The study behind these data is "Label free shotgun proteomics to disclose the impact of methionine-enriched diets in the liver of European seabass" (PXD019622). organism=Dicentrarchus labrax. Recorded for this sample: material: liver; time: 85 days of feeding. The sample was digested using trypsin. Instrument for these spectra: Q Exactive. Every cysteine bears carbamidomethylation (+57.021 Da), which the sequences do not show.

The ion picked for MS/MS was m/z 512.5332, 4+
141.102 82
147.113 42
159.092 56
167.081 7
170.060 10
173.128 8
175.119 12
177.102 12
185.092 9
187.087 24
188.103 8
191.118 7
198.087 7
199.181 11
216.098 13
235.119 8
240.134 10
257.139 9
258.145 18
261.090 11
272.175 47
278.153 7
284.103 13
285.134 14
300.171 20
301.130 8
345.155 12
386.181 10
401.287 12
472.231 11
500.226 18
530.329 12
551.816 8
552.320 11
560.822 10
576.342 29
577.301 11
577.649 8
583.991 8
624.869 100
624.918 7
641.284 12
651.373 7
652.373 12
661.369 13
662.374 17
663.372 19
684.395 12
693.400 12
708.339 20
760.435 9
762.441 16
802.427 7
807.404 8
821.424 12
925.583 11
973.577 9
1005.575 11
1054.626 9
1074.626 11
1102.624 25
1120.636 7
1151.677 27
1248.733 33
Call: LWNTFHPPELVRPALEK, probability 0.90
Elemental formula: C97H147N25O24; Monoisotopic mass: 2046.1051 Da; Error: -0.7 ppm; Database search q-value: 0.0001; Observed mass: 2046.104 Da; Order not shown by the fragments: L1-W2, N3-F5, L10-E16
Fragment assignments: y1 (147.113), y8 (925.583), y9 (1054.626), y10 (1151.677), y10^2+ (576.342), y11 (1248.733), y11^2+ (624.869), y12^2+ (693.400), b2 (300.171), y2-H2O (258.145), y12-H2O^2+ (684.395), b14-NH3^2+ (821.424), a2 (272.175), int. NT-CO (188.103), int. NT-H2O (198.087), int. NT (216.098), int. HP (235.119), int. FH-CO (257.139), int. FH (285.134), int. WN (301.130), int. TFH (386.181), int. NTFH (500.226), immonium W (159.092)